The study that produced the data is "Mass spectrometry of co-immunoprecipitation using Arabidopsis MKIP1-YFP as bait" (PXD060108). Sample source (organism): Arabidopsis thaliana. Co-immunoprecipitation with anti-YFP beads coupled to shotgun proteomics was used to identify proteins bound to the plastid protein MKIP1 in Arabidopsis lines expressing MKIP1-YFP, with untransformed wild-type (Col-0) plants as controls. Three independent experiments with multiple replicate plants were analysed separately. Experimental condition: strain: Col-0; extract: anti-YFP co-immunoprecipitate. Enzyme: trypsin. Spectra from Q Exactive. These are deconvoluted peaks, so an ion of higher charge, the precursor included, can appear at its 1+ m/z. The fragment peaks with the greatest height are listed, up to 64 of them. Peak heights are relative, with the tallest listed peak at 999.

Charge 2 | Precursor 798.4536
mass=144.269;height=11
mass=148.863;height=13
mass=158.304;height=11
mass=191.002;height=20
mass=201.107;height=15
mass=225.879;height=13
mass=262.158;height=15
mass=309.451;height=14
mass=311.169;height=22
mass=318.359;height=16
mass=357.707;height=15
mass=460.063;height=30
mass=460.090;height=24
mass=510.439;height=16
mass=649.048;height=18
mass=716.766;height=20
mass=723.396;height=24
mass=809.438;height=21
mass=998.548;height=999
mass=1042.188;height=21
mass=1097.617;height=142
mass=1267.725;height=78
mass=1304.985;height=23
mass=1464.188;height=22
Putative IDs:
- LSQGLVPILDNAVEK, probability 0.60
Fragment assignments:
311.17 → b3-H2O
998.55 → y9
1097.62 → y10
1267.73 → y12